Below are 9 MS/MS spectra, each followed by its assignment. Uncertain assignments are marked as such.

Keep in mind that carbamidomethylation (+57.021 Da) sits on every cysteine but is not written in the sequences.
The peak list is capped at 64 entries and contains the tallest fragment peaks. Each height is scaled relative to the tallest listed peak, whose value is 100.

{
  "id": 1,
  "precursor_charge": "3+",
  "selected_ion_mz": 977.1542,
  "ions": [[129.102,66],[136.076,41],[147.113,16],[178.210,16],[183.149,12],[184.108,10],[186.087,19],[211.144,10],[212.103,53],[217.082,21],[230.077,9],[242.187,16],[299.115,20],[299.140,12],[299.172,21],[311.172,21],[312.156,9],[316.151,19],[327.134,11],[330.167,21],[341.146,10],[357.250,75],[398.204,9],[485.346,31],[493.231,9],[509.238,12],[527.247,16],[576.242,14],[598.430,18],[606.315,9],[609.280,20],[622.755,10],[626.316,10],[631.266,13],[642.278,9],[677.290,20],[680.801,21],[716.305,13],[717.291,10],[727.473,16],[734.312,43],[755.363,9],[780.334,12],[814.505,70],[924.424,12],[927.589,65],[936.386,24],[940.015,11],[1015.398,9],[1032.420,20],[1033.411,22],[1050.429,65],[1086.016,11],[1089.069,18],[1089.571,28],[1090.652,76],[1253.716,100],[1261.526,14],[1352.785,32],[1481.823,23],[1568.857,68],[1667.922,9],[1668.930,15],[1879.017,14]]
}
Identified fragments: 147.113 = y1 +K, 357.250 = y3 +PI, 485.346 = y4 +K, 598.430 = y5 +L, 727.473 = y6 +E, 814.505 = y7 +S, 927.589 = y8 +L, 1090.652 = y9 +Y, 1253.716 = y10 +Y, 1352.785 = y11 +V, 1481.823 = y12 +E, 1568.857 = y13 +S, 1667.922 = y14 +V, 1879.017 = y16 +PN, 940.015 = y16++, 631.266 = b10++, 680.801 = b11++ +V, 129.102 = y1-H2O, 242.187 = y2-H2O, 183.149 = internal PI-CO, 184.108 = internal PN-CO, 211.144 = internal PI, 212.103 = internal PN, 217.082 = internal SE, 299.140 = internal SPN, 311.172 = internal PNV, 312.156 = internal LSE-H2O, 316.151 = internal VSE, 327.134 = internal YY, 330.167 = internal LSE, 398.204 = internal SPNV, 493.231 = internal YLSE, 527.247 = internal YYLS, 626.316 = internal PNVSEV, 136.076 = imm(Y), 1668.930 = y14 isotope
Proposed peptides:
1. (ac)-N(deam)DKW(ox)TGW(ox)SPNVSEVYYLSELKPIK as its M+1 isotope, probability 98%
Molecular formula: C135H198N30O43; Intensity explained: 68%; Bonds covered: 14 of 23; Order not fixed by the main ion series: N1-S8, P9-N10, P22-I23

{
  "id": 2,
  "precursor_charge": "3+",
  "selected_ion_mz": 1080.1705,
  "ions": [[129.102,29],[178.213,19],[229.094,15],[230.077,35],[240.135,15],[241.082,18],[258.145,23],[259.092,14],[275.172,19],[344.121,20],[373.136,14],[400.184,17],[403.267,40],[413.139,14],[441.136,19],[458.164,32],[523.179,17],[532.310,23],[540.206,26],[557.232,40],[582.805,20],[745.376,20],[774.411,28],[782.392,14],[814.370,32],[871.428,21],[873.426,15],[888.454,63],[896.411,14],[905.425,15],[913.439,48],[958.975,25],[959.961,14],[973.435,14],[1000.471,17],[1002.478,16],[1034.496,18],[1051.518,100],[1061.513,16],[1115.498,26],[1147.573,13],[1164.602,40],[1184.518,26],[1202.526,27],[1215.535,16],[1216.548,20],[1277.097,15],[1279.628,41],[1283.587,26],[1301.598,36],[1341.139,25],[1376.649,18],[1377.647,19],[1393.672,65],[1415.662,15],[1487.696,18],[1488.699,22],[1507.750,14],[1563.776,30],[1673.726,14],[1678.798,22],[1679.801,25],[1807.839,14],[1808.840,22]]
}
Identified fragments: -
Proposed peptides: none found

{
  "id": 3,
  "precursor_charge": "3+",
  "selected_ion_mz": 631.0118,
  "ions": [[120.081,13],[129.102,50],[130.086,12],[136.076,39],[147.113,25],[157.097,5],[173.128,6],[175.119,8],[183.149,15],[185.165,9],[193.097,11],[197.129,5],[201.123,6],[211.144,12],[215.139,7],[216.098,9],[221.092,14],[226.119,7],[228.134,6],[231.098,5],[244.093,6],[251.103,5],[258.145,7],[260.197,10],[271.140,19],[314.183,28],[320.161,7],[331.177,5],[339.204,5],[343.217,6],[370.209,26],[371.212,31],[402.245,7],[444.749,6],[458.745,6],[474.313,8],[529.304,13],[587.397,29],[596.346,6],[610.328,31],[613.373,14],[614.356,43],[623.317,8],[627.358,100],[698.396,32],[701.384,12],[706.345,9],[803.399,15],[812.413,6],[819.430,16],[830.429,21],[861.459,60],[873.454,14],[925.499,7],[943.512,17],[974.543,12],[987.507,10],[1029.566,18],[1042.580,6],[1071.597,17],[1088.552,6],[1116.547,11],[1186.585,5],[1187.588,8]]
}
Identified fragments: 175.119 = y1 +R, 402.245 = y3 +LN, 627.358 = y5 +PQ, 314.183 = y5++, 698.396 = y6 +A, 861.459 = y7 +Y, 974.543 = y8 +L, 1071.597 = y9 +P, 201.123 = b2 +VT, 706.345 = b6, 819.430 = b7 +I, 458.745 = b8++ +P, 1029.566 = b9 +L, 610.328 = y5-NH3, 173.128 = a2, 320.161 = a3, 183.149 = internal IP-CO, 211.144 = internal IP, 226.119 = internal PQ, 228.134 = internal LN, 231.098 = internal TE, 339.204 = internal PQL, 136.076 = imm(Y)
Proposed peptides:
1. VTM(ox)KTEIPLYAPQLNR as its M+1 isotope, probability 99%
Molecular formula: C84H140N22O25S; Intensity explained: 46%; Bonds covered: 9 of 15; Order not fixed by the main ion series: V1-T2, M3-E6, P12-Q13, L14-N15

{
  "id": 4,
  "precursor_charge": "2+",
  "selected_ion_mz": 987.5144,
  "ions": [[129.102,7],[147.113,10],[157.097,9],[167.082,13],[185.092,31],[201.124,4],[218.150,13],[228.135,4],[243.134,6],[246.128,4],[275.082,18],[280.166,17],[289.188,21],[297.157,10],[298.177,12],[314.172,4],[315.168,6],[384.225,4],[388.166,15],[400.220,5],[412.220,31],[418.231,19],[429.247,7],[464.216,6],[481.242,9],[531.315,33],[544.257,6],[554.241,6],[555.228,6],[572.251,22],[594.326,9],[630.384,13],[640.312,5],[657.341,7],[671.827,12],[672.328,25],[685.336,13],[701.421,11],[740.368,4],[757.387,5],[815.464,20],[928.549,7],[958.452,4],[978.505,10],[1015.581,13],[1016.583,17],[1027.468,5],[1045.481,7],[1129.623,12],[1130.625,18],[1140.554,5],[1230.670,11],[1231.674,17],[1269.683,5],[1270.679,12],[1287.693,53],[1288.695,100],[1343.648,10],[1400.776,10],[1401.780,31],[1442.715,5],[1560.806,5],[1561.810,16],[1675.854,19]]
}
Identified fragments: 147.113 = y1 +K, 218.150 = y2 +A, 289.188 = y3 +A, 418.231 = y4 +E, 531.315 = y5 +L, 630.384 = y6 +V, 701.421 = y7 +A, 815.464 = y8 +N, 928.549 = y9 +I, 1015.581 = y10 +S, 1129.623 = y11 +N, 1230.670 = y12 +T, 1287.693 = y13 +G, 1400.776 = y14 +I, 1560.806 = y15 +C, 185.092 = b2 +PS, 298.177 = b3 +I, 412.220 = b4 +N, 572.251 = b5 +C, 685.336 = b6 +I, 129.102 = y1-H2O, 201.124 = y2-NH3, 400.220 = y4-H2O, 1269.683 = y13-H2O, 1270.679 = y13-NH3, 167.082 = b2-H2O, 280.166 = b3-H2O, 554.241 = b5-H2O, 555.228 = b5-NH3, 157.097 = a2, 384.225 = a4, 544.257 = a5, 657.341 = a6, 228.135 = internal IN, 243.134 = internal LE, 275.082 = internal NC, 297.157 = internal SIN-H2O, 314.172 = internal LEA, 315.168 = internal SIN, 388.166 = internal INC, 1016.583 = y10 isotope, 1130.625 = y11 isotope, 1231.674 = y12 isotope, 1288.695 = y13 isotope, 1401.780 = y14 isotope, 1561.810 = y15 isotope
Proposed peptides:
1. PSINCIGTNSINAVLEAAK as its M+2 isotope, probability 98%
Molecular formula: C83H142N24O29S; Intensity explained: 83%; Bonds covered: 17 of 18; Order not fixed by the main ion series: P1-S2

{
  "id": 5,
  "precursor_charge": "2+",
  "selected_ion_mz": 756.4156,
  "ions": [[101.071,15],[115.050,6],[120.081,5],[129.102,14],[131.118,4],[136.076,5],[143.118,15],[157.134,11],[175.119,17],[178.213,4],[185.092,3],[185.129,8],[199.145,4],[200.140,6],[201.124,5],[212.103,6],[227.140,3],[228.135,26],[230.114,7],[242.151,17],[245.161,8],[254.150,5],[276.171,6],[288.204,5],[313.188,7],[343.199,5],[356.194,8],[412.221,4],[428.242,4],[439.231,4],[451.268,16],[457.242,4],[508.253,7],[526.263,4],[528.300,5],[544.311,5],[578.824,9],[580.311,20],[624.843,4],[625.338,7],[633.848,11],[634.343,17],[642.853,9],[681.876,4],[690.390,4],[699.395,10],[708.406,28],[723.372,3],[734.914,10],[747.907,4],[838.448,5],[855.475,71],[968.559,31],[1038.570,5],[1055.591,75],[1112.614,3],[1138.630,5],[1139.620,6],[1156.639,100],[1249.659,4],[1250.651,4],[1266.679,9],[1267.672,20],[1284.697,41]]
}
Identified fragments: 175.119 = y1 +R, 288.204 = y2 +I, 451.268 = y3 +Y, 580.311 = y4 +E, 708.406 = y5 +K, 855.475 = y6 +F, 428.242 = y6++, 968.559 = y7 +I, 1055.591 = y8 +S, 528.300 = y8++, 1156.639 = y9 +T, 578.824 = y9++, 1284.697 = y10 +Q, 642.853 = y10++, 699.395 = y11++ +L, 227.140 = b2 +(ac)-AL, 690.390 = y5-H2O, 838.448 = y6-NH3, 1038.570 = y8-NH3, 1138.630 = y9-H2O, 1139.620 = y9-NH3, 1266.679 = y10-H2O, 1267.672 = y10-NH3, 633.848 = y10-H2O++, 634.343 = y10-NH3++, 199.145 = a2, 201.124 = internal SI, 212.103 = internal QT-H2O, 230.114 = internal QT, 242.151 = internal LQ, 276.171 = internal FK, 343.199 = internal LQT, 101.071 = imm(Q), 120.081 = imm(F), 136.076 = imm(Y)
Proposed peptides:
1. (ac)-ALQTSIFKEYIR as its M+1 isotope, probability 99%
Molecular formula: C70H111N17O20; Intensity explained: 75%; Bonds covered: 11 of 11; Order not fixed by the main ion series: none

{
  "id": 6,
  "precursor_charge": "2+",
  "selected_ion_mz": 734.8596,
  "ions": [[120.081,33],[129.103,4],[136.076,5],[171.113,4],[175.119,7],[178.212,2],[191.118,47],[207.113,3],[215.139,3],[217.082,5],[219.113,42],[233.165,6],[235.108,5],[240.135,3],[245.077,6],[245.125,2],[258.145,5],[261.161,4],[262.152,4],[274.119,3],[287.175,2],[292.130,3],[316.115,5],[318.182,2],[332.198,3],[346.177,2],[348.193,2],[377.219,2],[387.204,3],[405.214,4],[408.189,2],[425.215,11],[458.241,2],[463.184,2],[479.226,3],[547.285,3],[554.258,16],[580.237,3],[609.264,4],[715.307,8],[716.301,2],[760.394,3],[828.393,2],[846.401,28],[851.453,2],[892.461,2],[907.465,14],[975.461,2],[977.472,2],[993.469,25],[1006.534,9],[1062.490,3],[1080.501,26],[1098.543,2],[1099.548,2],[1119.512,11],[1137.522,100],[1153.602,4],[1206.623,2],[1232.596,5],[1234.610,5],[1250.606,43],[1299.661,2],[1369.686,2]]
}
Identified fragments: 175.119 = y1 +R, 547.285 = y5, 760.394 = y7 +NV, 907.465 = y8 +F, 1006.534 = y9 +V, 1153.602 = y10 +F, 245.077 = b2 +N(deam)E, 316.115 = b3 +A, 463.184 = b4 +F, 1206.623 = y11-H2O, 217.082 = a2, 120.081 = imm(F)
Proposed peptides:
1. N(deam)EAFVFNVGDTVR, probability 99%
Molecular formula: C65H97N17O22; Intensity explained: 16%; Bonds covered: 7 of 12; Order not fixed by the main ion series: N1-E2, N7-V8, G9-V12

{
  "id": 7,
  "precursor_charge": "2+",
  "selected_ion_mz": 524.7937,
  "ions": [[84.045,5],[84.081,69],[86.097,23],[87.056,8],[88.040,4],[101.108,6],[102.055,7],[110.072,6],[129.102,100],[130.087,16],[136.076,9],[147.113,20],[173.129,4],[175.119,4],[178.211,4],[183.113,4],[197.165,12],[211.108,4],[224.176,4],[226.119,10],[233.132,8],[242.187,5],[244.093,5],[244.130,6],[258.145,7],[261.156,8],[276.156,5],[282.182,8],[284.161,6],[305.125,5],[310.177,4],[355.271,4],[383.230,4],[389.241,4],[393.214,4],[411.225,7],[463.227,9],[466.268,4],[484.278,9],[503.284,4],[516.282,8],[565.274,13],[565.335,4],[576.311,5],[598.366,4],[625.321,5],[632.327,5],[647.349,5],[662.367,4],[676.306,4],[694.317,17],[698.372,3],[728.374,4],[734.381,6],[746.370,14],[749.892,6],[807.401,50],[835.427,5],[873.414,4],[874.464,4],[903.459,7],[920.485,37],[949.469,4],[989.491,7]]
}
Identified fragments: 147.113 = y1 +K, 565.274 = y4 +RM(ox)D, 694.317 = y5 +E, 807.401 = y6 +L, 920.485 = y7 +I, 242.187 = b2 +KI, 355.271 = b3 +L, 129.102 = y1-H2O, 130.087 = y1-NH3, 244.130 = y2-H2O, 676.306 = y5-H2O, 903.459 = y7-NH3, 224.176 = b2-H2O, 101.108 = a1, 516.282 = prec-NH3++, 84.045 = imm(E-H2O), 84.081 = imm(K-NH3), 86.097 = imm(L/I), 88.040 = imm(D), 102.055 = imm(E)
Proposed peptides:
1. KILERM(ox)DK, probability 99%
Molecular formula: C44H81N13O14S; Intensity explained: 61%; Bonds covered: 5 of 7; Order not fixed by the main ion series: R5-D7

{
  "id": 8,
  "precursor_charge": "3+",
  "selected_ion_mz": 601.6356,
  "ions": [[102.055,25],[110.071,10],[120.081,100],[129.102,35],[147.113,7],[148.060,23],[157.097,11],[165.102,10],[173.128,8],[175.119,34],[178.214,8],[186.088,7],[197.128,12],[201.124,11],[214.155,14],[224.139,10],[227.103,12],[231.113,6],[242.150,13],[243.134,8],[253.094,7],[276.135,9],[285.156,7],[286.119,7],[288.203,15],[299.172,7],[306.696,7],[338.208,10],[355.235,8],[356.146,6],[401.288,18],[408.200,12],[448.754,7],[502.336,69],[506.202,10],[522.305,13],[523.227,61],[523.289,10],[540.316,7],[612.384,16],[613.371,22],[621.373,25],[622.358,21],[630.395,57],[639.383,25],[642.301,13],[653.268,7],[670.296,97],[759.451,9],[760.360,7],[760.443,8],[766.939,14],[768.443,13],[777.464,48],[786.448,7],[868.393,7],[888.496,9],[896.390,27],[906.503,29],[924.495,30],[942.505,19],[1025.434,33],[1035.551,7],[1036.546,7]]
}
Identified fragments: 175.119 = y1 +R, 288.203 = y2 +I, 401.288 = y3 +L, 502.336 = y4 +T, 630.395 = y5 +Q, 777.464 = y6 +F, 906.503 = y7 +E, 1035.551 = y8 +E, 896.390 = b7, 1025.434 = b8 +E, 612.384 = y5-H2O, 613.371 = y5-NH3, 306.696 = y5-H2O++, 759.451 = y6-H2O, 760.443 = y6-NH3, 888.496 = y7-H2O, 243.134 = a2, 868.393 = a7, 227.103 = internal PE, 253.094 = internal HD, 276.135 = internal FQ, 356.146 = internal PEE, 102.055 = imm(E), 110.071 = imm(H), 120.081 = imm(F), 1036.546 = y8 isotope
Proposed peptides:
1. (ac)-N(deam)IHDFPEEFQTLIR as its M+1 isotope, probability 90%
Molecular formula: C82H120N20O26; Intensity explained: 50%; Bonds covered: 8 of 13; Order not fixed by the main ion series: N1-P6

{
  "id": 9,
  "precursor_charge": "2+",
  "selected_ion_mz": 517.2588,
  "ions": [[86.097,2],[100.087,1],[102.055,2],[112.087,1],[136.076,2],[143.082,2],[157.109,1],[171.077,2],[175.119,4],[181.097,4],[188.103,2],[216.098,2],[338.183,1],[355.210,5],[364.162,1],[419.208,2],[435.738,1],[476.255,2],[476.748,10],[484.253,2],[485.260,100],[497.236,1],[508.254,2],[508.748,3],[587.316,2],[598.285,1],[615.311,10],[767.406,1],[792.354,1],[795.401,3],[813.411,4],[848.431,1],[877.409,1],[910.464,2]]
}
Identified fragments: -
Proposed peptides: not identified

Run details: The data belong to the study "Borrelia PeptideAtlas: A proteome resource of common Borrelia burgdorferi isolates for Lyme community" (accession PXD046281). Sample: Borreliella burgdorferi.